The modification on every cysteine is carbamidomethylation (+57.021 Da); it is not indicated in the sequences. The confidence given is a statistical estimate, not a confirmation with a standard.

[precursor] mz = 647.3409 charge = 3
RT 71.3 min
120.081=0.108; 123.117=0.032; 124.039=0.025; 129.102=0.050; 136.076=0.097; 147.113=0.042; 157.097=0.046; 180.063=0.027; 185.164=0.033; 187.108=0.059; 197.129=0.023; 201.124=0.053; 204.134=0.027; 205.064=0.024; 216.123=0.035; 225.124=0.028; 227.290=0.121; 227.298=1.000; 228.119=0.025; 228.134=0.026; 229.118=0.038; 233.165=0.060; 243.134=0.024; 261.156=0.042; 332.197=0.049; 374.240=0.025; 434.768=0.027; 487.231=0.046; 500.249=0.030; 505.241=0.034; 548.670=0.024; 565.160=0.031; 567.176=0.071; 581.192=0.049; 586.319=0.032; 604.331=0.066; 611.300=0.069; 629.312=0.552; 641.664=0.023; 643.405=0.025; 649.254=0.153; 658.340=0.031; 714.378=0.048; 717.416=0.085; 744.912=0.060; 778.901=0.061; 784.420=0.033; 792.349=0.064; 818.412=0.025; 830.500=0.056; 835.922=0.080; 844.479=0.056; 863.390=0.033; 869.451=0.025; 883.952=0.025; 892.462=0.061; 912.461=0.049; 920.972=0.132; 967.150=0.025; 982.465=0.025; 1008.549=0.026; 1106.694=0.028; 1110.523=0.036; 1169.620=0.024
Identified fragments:
  147.113 y1 +K
  204.134 y2 +G
  261.156 y3 +G
  374.240 y4 +I
  604.331 y6 +ET
  717.416 y7 +L
  830.500 y8 +I
  778.901 y14++
  835.922 y15++ +N
  892.462 y16++ +L
  920.972 y17++ +G
  157.097 b2 +VG
  982.465 b9
  1110.523 b10 +Q
  187.108 y2-NH3
  586.319 y6-H2O
  883.952 y16-NH3++
  912.461 y17-NH3++
  129.102 a2
  641.664 prec-NH3+++
  228.134 int. IGG
  136.076 imm Y
Leading candidate: VGLNELYNGQILETIGGK and a sodium ion in place of a proton (+21.982 Da), position not fixed by the fragments, 90%
Organism: Homo sapiens

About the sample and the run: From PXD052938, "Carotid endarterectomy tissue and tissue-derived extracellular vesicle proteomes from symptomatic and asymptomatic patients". Taxon: Homo sapiens. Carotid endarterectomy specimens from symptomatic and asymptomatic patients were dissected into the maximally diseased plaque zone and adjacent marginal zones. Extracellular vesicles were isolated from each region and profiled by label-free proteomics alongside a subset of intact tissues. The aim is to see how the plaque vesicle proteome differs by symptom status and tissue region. Peptides were produced with trypsin as the protease. The measurements used Orbitrap Exploris 480 as the mass spectrometer and HCD for fragmentation.